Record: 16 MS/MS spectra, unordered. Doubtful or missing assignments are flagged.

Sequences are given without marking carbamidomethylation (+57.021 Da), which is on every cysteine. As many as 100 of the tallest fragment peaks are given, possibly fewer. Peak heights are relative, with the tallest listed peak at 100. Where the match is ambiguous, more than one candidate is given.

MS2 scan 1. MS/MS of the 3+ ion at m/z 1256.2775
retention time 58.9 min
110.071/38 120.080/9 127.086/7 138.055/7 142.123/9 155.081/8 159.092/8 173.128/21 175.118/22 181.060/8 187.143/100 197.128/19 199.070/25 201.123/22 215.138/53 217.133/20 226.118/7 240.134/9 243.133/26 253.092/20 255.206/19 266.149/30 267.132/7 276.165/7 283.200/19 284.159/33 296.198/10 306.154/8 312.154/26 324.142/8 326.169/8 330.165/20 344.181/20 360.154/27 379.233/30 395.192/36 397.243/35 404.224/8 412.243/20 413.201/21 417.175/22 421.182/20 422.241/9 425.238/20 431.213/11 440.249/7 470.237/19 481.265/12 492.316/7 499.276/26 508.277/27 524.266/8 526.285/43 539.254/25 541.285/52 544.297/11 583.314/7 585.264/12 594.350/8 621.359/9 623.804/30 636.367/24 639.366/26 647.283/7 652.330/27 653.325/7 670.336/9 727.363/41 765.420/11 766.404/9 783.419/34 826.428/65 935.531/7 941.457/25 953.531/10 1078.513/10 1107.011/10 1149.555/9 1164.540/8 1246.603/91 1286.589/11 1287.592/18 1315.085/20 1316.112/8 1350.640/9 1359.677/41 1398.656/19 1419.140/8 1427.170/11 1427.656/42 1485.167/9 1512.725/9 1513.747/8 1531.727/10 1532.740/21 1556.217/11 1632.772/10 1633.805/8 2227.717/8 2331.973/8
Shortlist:
- TLESLLSGLGPAGPFDMVYWTGDIPAHDVWHQTR (near certain, 99%)
Modified residues: none
Peaks accounted for:
- y1, 175.118
- y2, 276.165
- y3, 404.224
- y4, 541.285
- y5, 727.363
- y6, 826.428
- y7, 941.457
- y8, 1078.513
- y9, 1149.555
- y10, 1246.603
- y10++, 623.804
- y11, 1359.677
- y13, 1531.727
- y14, 1632.772
- y24++, 1398.656
- y25++, 1427.170
- b2, 215.138
- b3, 344.181
- b4, 431.213
- b5, 544.297
- b2-H2O, 197.128
- b3-H2O, 326.169
- b4-H2O, 413.201
- b5-H2O, 526.285
- b6-H2O, 639.366
- b8-H2O, 783.419
- b10-H2O, 953.531
- a2, 187.143
- int GP-CO, 127.086
- int GP, 155.081
- int SL-CO, 173.128
- int SL, 201.123
- int GPA, 226.118
- int LE, 243.133
- int HD, 253.092
- int PAH, 306.154
- int LES-H2O, 312.154
- int WH, 324.142
- int LES, 330.165
- int PFD, 360.154
- int GPFD, 417.175
- int PAHD, 421.182
- int PAGPF, 470.237
- int PAGPFD, 585.264
- immonium H, 110.071
- immonium F, 120.080
- immonium W, 159.092

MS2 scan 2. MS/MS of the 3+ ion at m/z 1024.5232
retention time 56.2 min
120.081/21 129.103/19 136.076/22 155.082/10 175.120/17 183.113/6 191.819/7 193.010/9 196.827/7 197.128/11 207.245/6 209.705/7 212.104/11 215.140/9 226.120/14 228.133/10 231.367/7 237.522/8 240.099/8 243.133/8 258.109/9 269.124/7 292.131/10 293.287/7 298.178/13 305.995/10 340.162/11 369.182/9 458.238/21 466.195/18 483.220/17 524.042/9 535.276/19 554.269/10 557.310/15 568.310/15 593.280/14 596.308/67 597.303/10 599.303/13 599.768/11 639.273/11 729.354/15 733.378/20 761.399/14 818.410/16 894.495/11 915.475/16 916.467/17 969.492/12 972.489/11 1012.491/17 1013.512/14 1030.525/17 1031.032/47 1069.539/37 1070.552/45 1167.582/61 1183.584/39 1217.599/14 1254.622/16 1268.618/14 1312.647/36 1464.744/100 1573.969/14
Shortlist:
- EEGGGQVELIPN[+0.9840]GVNIPVTPQNVYEYVR (toss-up, 45%)
- EEGGGQVELIPNGVN[+0.9840]IPVTPQNVYEYVR (long shot, 5%)
- EEGGGQVELIPNGVNIPVTPQNVYEYVR picked at isotope +1 (long shot, 5%)
Peaks accounted for, assuming the first:
- y1, 175.120
- y5, 729.354
- y9, 1167.582
- y10, 1268.618
- y12, 1464.744
- y18++, 1030.525
- b10, 1012.491
- y16-H2O++, 915.475
- b7-H2O, 639.273
- int PVT, 298.178
- int PQN, 340.162
- int PN[+0.9840]GVN, 483.220
- immonium Y, 136.076

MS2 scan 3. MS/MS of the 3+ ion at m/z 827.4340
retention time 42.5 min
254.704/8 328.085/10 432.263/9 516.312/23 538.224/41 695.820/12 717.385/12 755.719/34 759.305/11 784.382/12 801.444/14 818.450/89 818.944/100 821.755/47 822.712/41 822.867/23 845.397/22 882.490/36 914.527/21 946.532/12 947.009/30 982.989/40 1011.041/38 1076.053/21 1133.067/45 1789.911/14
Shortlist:
- SKDEEQKPQQRPDLAVDVLER (very likely, 90%)
Modified residues: none
Peaks accounted for:
- y4, 516.312
- y7, 801.444
- y8, 914.527
- y14++, 818.450
- y15++, 882.490
- y17++, 1011.041
- y19++, 1133.067
- y19+++, 755.719
- b7, 845.397
- b17++, 982.989
- parent-NH3+++, 821.755

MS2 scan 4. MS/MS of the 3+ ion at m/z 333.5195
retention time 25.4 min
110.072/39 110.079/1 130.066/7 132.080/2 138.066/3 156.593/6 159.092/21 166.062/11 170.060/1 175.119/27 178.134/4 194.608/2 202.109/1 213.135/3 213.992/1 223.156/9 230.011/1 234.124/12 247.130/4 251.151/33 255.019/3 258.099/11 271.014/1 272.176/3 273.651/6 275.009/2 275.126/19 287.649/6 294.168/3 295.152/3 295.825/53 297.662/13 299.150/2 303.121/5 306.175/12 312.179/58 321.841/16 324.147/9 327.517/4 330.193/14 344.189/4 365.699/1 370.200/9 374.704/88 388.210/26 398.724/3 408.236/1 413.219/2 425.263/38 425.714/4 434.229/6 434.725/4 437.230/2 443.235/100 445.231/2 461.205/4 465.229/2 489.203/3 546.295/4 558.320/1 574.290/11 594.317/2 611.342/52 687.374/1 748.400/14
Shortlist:
- LHHWLHR (near certain, 99%)
Modified residues: none
Peaks accounted for:
- y1, 175.119
- y2, 312.179
- y2++, 156.593
- y3, 425.263
- y3++, 213.135
- y4, 611.342
- y4++, 306.175
- y5, 748.400
- y5++, 374.704
- y6++, 443.235
- y6+++, 295.825
- b2, 251.151
- b3, 388.210
- b3++, 194.608
- b4, 574.290
- b4++, 287.649
- b5, 687.374
- b5++, 344.189
- y2-H2O, 294.168
- y2-NH3, 295.152
- y3-NH3, 408.236
- y4-NH3, 594.317
- y4-NH3++, 297.662
- y6-NH3++, 434.725
- b3-H2O, 370.200
- a2, 223.156
- a4, 546.295
- parent-H2O+++, 327.517
- int HH-CO, 247.130
- int HH, 275.126
- int HW, 324.147
- int HWL, 437.230
- int HHW, 461.205
- immonium H, 110.072
- immonium W, 159.092

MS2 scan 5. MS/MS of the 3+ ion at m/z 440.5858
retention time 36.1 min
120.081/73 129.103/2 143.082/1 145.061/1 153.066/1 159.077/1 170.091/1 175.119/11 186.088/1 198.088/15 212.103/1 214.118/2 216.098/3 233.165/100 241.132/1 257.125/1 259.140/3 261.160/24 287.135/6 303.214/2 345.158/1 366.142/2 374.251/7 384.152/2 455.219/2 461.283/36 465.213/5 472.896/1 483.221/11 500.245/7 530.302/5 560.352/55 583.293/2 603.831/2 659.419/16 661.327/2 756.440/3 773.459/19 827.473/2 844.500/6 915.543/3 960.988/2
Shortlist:
- LFGSAANVVSAKR (near certain, 99%)
Modified residues: none
Peaks accounted for:
- y1, 175.119
- y2, 303.214
- y3, 374.251
- y4, 461.283
- y5, 560.352
- y6, 659.419
- y7, 773.459
- y8, 844.500
- y9, 915.543
- y11++, 530.302
- y12++, 603.831
- b2, 261.160
- b7, 661.327
- y7-NH3, 756.440
- y8-NH3, 827.473
- a2, 233.165
- int AA, 143.082
- int GS, 145.061
- int SA, 159.077
- int AN, 186.088
- int GSA-H2O, 198.088
- int NV, 214.118
- int GSA, 216.098
- int AAN, 257.125
- int GSAA, 287.135
- immonium F, 120.081

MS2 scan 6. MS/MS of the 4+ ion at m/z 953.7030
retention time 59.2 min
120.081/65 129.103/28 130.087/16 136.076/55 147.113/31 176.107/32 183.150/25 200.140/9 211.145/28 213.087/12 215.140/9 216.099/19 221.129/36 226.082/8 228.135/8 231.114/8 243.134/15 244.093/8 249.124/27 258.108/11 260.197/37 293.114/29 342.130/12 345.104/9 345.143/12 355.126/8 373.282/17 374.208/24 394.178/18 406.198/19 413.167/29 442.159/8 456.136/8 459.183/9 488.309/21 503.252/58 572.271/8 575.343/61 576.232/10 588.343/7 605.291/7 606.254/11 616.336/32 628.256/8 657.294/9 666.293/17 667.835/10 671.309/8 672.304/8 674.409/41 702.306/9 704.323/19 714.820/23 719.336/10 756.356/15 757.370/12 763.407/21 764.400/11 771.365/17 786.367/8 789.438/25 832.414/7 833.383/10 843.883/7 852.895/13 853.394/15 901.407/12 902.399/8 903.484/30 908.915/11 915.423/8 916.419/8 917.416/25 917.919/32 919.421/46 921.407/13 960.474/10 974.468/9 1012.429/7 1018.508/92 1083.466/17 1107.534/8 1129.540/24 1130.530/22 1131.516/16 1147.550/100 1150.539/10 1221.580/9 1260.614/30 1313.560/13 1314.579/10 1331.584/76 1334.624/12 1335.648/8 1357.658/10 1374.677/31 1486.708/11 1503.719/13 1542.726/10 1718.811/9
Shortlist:
- FTYSEKYPDEAPLYEIFSQENLEDNDVSDILK (near certain, 99%)
Modified residues: none
Peaks accounted for:
- y1, 147.113
- y2, 260.197
- y3, 373.282
- y4, 488.309
- y5, 575.343
- y6, 674.409
- y7, 789.438
- y8, 903.484
- y9, 1018.508
- y10, 1147.550
- y12, 1374.677
- y13, 1503.719
- y15, 1718.811
- b2, 249.124
- b6, 756.356
- b7, 919.421
- b11, 1331.584
- b11++, 666.293
- b12++, 714.820
- b13++, 771.365
- b14++, 852.895
- b15++, 917.416
- y1-H2O, 129.103
- y1-NH3, 130.087
- y10-H2O, 1129.540
- y10-NH3, 1130.530
- y12-NH3, 1357.658
- b2-H2O, 231.114
- b3-H2O, 394.178
- b7-H2O, 901.407
- b7-NH3, 902.399
- b11-H2O, 1313.560
- b11-H2O++, 657.294
- b14-H2O++, 843.883
- a2, 221.129
- int PL-CO, 183.150
- int NL-CO, 200.140
- int PL, 211.145
- int PD, 213.087
- int EI-CO, 215.140
- int SQ, 216.099
- int EN-H2O, 226.082
- int NL, 228.135
- int EI, 243.134
- int EN, 244.093
- int QE, 258.108
- int YE, 293.114
- int PDE, 342.130
- int DND, 345.104
- int SQE, 345.143
- int PLY, 374.208
- int LYE, 406.198
- int PDEA, 413.167
- int SQEN, 459.183
- int PLYE, 503.252
- int PLYEI, 616.336
- int PLYEIF, 763.407
- immonium F, 120.081
- immonium Y, 136.076
- b14++ isotope, 853.394
- b15++ isotope, 917.919

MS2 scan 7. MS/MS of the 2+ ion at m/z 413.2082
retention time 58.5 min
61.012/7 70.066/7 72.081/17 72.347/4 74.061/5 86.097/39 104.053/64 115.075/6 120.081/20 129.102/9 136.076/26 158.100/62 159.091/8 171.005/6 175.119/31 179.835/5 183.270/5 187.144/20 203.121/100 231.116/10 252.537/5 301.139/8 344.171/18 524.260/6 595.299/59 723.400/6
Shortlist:
- MVAYWR (likely, 70%)
Peaks accounted for:
- y1, 175.119
- y3, 524.260
- y4, 595.299
- b2, 231.116
- y2-NH3, 344.171
- a2, 203.121
- immonium V, 72.081
- immonium M, 104.053
- immonium Y, 136.076
- immonium W, 159.091

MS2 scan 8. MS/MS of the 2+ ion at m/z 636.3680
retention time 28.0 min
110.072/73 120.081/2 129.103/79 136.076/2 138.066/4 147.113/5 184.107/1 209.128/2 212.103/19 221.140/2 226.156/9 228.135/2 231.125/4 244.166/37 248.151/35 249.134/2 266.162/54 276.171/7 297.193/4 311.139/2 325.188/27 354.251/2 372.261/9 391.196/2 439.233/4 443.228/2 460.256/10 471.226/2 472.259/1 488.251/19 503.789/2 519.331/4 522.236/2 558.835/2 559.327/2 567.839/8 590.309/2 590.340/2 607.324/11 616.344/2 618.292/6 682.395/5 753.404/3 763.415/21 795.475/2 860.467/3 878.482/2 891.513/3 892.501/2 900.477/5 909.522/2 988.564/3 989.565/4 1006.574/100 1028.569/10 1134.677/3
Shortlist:
- HKPNIYFKPK (near certain, 99%)
Modified residues: none
Peaks accounted for:
- y1, 147.113
- y2, 244.166
- y3, 372.261
- y4, 519.331
- y5, 682.395
- y6, 795.475
- y7, 909.522
- y8, 1006.574
- y8++, 503.789
- y9, 1134.677
- y9++, 567.839
- b2, 266.162
- b5, 590.340
- b6, 753.404
- b7, 900.477
- b8, 1028.569
- y1-H2O, 129.103
- y2-H2O, 226.156
- y3-H2O, 354.251
- y7-NH3, 892.501
- y9-NH3++, 559.327
- b2-H2O, 248.151
- b2-NH3, 249.134
- int PN-CO, 184.107
- int PN, 212.103
- int NI, 228.135
- int FK, 276.171
- int YF, 311.139
- int PNI, 325.188
- int NIY, 391.196
- int YFK, 439.233
- int PNIY, 488.251
- int PNIYFK, 763.415
- immonium H, 110.072
- immonium F, 120.081
- immonium Y, 136.076

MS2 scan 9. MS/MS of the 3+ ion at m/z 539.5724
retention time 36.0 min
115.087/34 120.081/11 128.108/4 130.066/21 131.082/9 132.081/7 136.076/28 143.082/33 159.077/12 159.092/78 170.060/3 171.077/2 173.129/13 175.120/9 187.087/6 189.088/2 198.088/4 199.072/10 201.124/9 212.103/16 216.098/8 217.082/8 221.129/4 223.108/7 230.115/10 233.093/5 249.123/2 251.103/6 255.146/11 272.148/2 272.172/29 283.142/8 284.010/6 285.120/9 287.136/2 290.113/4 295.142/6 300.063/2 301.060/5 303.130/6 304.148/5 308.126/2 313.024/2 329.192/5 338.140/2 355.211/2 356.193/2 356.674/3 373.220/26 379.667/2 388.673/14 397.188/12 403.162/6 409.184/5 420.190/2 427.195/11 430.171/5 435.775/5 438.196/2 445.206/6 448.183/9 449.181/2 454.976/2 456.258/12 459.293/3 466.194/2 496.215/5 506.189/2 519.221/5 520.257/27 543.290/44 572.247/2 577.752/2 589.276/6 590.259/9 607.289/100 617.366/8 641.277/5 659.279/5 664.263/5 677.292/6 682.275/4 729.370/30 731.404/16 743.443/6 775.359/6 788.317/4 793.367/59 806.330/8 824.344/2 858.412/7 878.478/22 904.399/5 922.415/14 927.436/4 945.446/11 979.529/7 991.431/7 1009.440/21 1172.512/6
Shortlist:
- AASAGSYSEWSM[+15.9949]TPR (near certain, 99%)
Modified residues: oxidation on M12
Peaks accounted for:
- y1, 175.120
- y2, 272.172
- y3, 373.220
- y4, 520.257
- y5, 607.289
- y5++, 304.148
- y6, 793.367
- y6++, 397.188
- y7, 922.415
- y8, 1009.440
- y9, 1172.512
- b2, 143.082
- b3, 230.115
- b6, 445.206
- b9, 824.344
- y2-NH3, 255.146
- y3-H2O, 355.211
- y3-NH3, 356.193
- y4-CH4SO, 456.258
- y5-CH4SO, 543.290
- y5-H2O, 589.276
- y5-CH4SO++, 272.148
- y5-H2O++, 295.142
- y6-CH4SO, 729.370
- y6-H2O, 775.359
- y6-NH3++, 388.673
- y7-CH4SO, 858.412
- y7-H2O, 904.399
- y8-CH4SO, 945.446
- y8-H2O, 991.431
- y8-H2O++, 496.215
- y9-H2O++, 577.752
- b3-H2O, 212.103
- b4-H2O, 283.142
- b6-H2O, 427.195
- b7-H2O, 590.259
- b8-H2O, 677.292
- b9-H2O, 806.330
- a2, 115.087
- int AS-CO, 131.082
- int AS, 159.077
- int SE-CO, 189.088
- int SAG-H2O, 198.088
- int SE-H2O, 199.072
- int SAG, 216.098
- int SE, 217.082
- int SY-CO, 223.108
- int SY-H2O, 233.093
- int SY, 251.103
- int ASAG, 287.136
- int GSY-H2O, 290.113
- int SAGS, 303.130
- int GSY, 308.126
- int SEW, 403.162
- immonium Y, 136.076
- immonium W, 159.092

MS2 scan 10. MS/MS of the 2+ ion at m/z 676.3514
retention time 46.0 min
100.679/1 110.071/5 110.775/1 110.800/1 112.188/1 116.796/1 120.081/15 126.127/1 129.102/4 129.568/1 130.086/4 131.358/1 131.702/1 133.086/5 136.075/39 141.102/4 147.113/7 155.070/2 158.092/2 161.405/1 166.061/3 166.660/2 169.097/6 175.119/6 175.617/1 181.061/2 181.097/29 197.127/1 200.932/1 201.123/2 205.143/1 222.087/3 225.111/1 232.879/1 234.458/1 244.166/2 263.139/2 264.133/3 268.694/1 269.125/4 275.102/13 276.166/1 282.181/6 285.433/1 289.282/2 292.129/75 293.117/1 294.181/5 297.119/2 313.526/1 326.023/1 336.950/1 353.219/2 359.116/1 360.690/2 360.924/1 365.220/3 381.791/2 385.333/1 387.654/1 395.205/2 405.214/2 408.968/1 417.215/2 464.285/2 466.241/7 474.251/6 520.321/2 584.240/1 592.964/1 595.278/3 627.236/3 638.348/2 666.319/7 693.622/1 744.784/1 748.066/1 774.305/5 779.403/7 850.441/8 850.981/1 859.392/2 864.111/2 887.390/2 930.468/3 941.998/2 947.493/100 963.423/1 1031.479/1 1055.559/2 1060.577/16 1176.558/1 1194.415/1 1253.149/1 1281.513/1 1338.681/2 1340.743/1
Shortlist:
- YQIPALAQ[+0.9840]AGYR (near certain, 99%)
Modified residues: deamidation on Q8
Peaks accounted for:
- y1, 175.119
- y3, 395.205
- y4, 466.241
- y5, 595.278
- y6, 666.319
- y7, 779.403
- y8, 850.441
- y9, 947.493
- y9++, 474.251
- y10, 1060.577
- b2, 292.129
- b3, 405.214
- y1-NH3, 158.092
- y8-NH3++, 417.215
- y9-NH3, 930.468
- b2-NH3, 275.102
- a2, 264.133
- int PA-CO, 141.102
- int PA, 169.097
- int IPA, 282.181
- int PALA, 353.219
- immonium Y, 136.075

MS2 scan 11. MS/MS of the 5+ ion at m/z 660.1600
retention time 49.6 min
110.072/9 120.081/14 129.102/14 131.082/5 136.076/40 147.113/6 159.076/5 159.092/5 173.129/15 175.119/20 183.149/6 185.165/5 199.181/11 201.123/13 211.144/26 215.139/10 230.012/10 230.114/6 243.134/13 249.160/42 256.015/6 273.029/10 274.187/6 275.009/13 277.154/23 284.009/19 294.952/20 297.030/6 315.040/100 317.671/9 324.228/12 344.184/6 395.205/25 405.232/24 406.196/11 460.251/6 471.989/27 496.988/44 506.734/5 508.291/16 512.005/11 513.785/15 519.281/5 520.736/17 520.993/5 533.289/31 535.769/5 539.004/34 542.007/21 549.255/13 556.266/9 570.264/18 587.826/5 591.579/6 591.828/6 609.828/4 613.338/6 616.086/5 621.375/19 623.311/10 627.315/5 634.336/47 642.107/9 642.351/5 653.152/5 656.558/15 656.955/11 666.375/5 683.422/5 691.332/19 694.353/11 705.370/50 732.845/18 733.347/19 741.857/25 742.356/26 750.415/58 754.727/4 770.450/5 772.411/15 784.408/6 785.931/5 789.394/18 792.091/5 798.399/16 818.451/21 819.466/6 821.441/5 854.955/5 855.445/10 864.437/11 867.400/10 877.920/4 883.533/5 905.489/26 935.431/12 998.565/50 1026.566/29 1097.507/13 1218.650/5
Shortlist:
- GTNDMKQQHVIETLIGKKQQISLATQMVR picked at isotope +1 (very likely, 90%)
Modified residues: none
Peaks accounted for:
- y1, 175.119
- y2, 274.187
- y3, 405.232
- y4, 533.289
- y5, 634.336
- y5++, 317.671
- y6, 705.370
- y7, 818.451
- y8, 905.489
- b2, 159.076
- b9++, 520.736
- b10++, 570.264
- b12++, 691.332
- b13++, 741.857
- b14++, 798.399
- y6-H2O++, 344.184
- y14-NH3++, 785.931
- b13-H2O++, 732.845
- b13-NH3++, 733.347
- b14-H2O++, 789.394
- a2, 131.082
- parent-NH3^5, 656.558
- immonium H, 110.072
- b13++ isotope, 742.356

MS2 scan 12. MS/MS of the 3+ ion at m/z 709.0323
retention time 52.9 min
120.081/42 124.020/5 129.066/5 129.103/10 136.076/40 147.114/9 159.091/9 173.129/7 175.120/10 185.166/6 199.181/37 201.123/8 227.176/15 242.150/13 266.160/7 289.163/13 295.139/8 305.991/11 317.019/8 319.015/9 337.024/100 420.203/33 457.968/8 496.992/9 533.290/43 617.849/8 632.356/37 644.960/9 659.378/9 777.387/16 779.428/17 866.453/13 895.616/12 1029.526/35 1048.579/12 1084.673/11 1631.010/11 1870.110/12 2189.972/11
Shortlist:
- LIADLQPNTEYSFVLMNR picked at isotope +1 (likely, 80%)
Peaks accounted for:
- y1, 175.120
- y2, 289.163
- y3, 420.203
- y4, 533.290
- y5, 632.356
- y6, 779.428
- y7, 866.453
- y8, 1029.526
- b2, 227.176
- a2, 199.181
- int LQ, 242.150
- immonium F, 120.081
- immonium Y, 136.076

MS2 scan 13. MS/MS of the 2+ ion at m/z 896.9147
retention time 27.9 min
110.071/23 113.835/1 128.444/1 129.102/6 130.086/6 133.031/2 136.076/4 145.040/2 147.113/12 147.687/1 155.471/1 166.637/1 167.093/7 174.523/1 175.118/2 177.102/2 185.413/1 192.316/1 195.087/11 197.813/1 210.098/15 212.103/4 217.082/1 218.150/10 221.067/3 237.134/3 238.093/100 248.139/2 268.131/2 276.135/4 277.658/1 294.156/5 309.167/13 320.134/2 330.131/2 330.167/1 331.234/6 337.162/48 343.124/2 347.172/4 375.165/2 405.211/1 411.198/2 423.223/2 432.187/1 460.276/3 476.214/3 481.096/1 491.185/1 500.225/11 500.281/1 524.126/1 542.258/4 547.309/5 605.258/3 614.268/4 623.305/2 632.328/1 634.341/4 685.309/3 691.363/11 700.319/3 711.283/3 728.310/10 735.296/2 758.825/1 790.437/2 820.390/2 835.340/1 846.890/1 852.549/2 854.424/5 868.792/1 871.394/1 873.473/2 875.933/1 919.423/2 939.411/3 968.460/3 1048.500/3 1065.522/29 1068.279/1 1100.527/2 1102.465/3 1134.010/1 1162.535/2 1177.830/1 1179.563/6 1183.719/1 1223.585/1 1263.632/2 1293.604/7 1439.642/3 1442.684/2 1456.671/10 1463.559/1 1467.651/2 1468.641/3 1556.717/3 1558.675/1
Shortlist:
- [+43.0058]-GHVYNNPNYGSSELAK (near certain, 99%)
Modified residues: carbamylation on the N-terminus
Peaks accounted for:
- y1, 147.113
- y2, 218.150
- y3, 331.234
- y4, 460.276
- y5, 547.309
- y6, 634.341
- y7, 691.363
- y8, 854.424
- y9, 968.460
- y10, 1065.522
- y11, 1179.563
- y12, 1293.604
- y13, 1456.671
- b2, 238.093
- b3, 337.162
- b4, 500.225
- b5, 614.268
- b6, 728.310
- b8, 939.411
- b9, 1102.465
- y1-H2O, 129.102
- y1-NH3, 130.086
- y10-NH3, 1048.500
- y11-NH3, 1162.535
- y13-NH3, 1439.642
- b6-NH3, 711.283
- a2, 210.098
- a3, 309.167
- a6, 700.319
- int NP, 212.103
- int SE, 217.082
- int HV, 237.134
- int SEL, 330.167
- int PNY, 375.165
- int PNYG, 432.187
- immonium H, 110.071
- immonium Y, 136.076

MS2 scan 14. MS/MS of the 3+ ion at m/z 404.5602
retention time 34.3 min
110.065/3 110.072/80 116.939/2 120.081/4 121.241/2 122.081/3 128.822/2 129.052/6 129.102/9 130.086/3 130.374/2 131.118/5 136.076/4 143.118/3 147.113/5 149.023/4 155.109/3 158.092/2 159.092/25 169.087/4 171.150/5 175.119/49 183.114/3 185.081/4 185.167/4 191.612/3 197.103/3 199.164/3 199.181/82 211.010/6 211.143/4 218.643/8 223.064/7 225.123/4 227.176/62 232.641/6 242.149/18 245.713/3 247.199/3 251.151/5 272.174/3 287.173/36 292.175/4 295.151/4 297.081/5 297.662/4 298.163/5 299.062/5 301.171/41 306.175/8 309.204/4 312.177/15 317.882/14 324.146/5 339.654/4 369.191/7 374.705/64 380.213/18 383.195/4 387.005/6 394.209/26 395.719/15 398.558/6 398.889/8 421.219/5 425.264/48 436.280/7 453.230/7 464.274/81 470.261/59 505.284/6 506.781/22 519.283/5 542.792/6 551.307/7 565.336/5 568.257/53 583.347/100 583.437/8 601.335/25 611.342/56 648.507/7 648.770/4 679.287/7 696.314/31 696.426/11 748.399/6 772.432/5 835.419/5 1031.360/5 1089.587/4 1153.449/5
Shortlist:
- GRLHHWLHR (near certain, 99%)
Modified residues: none
Peaks accounted for:
- y1, 175.119
- y2, 312.177
- y3, 425.264
- y4, 611.342
- y4++, 306.175
- y5, 748.399
- y5++, 374.705
- b4, 464.274
- b4++, 232.641
- b5, 601.335
- b5++, 301.171
- b6++, 394.209
- b8++, 519.283
- y1-NH3, 158.092
- y2-NH3, 295.151
- y4-NH3++, 297.662
- b2-NH3, 197.103
- b3-H2O, 309.204
- a4, 436.280
- parent-H2O+++, 398.558
- parent-NH3+++, 398.889
- int LH, 251.151
- int HW, 324.146
- immonium H, 110.072
- immonium W, 159.092

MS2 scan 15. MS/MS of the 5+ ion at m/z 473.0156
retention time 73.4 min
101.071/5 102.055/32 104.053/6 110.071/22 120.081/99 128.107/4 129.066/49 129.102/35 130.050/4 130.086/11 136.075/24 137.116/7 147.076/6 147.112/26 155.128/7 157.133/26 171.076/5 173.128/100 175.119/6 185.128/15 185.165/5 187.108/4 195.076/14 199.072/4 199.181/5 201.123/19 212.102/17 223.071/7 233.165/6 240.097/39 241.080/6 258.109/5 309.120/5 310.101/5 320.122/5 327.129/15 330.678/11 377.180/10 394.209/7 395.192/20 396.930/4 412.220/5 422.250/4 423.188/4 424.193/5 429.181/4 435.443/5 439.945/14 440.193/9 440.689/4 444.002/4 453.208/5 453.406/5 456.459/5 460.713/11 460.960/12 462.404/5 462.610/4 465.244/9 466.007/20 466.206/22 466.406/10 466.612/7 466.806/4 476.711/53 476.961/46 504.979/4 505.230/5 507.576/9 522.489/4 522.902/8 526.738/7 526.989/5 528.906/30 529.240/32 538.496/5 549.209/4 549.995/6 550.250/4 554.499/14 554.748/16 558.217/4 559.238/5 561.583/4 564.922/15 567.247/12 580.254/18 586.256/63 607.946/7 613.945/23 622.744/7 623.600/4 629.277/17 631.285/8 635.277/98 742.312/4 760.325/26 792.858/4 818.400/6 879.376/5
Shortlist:
- EQSIFGDHRDEEEETHM[+15.9949]KK (near certain, 99%)
Modified residues: oxidation on M17
Peaks accounted for:
- y1, 147.112
- y3, 422.250
- y4+++, 187.108
- y5++, 330.678
- y6++, 395.192
- y12++, 792.858
- y12+++, 528.906
- y13+++, 567.247
- y14+++, 586.256
- y15+++, 635.277
- b2, 258.109
- y1-H2O, 129.102
- y1-NH3, 130.086
- y9-NH3++, 580.254
- b2-H2O, 240.097
- b2-NH3, 241.080
- b3-H2O, 327.129
- b7-NH3, 760.325
- a1, 102.055
- int FGD, 320.122
- immonium Q, 101.071
- immonium M, 104.053
- immonium H, 110.071
- immonium F, 120.081
- y12+++ isotope, 529.240

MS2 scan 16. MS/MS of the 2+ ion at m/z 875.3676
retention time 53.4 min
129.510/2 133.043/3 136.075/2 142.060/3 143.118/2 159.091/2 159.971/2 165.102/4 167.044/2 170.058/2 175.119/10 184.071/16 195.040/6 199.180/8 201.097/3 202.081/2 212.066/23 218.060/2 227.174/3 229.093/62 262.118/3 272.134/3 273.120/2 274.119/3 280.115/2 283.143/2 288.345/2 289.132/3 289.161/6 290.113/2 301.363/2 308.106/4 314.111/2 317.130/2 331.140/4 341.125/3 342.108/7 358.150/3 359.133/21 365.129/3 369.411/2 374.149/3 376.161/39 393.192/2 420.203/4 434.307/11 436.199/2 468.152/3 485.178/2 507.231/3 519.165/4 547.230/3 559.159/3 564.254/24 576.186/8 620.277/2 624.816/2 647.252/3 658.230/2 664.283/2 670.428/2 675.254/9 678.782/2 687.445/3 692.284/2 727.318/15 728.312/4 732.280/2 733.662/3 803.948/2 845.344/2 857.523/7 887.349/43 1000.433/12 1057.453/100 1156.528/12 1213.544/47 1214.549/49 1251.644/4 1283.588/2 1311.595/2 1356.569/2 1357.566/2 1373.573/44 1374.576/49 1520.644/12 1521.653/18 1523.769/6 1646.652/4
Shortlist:
- NNFCGVGICYGSMNR picked at isotope +1 (very likely, 90%)
Modified residues: only the fixed ones
Peaks accounted for:
- y1, 175.119
- y2, 289.161
- y3, 420.203
- y4, 507.231
- y5, 564.254
- y6, 727.318
- y7, 887.349
- y8, 1000.433
- y9, 1057.453
- y10, 1156.528
- y11, 1213.544
- y12, 1373.573
- y13, 1520.644
- b2, 229.093
- b3, 376.161
- b6, 692.284
- y2-NH3, 272.134
- y5-NH3, 547.230
- y12-NH3++, 678.782
- b2-NH3, 212.066
- b3-H2O, 358.150
- b3-NH3, 359.133
- b4-NH3, 519.165
- b5-NH3, 576.186
- b6-NH3, 675.254
- b7-NH3, 732.280
- a2, 201.097
- a6, 664.283
- int CG, 218.060
- int NF, 262.118
- int IC, 274.119
- int FC, 308.106
- int CGV, 317.130
- int GIC, 331.140
- int FCG, 365.129
- int CGVG, 374.149
- int CYGS, 468.152
- immonium C(cam), 133.043
- immonium Y, 136.075
- y11 isotope, 1214.549
- y12 isotope, 1374.576
- y13 isotope, 1521.653

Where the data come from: organism=Homo sapiens. Digest: trypsin. Fragmentation type: HCD.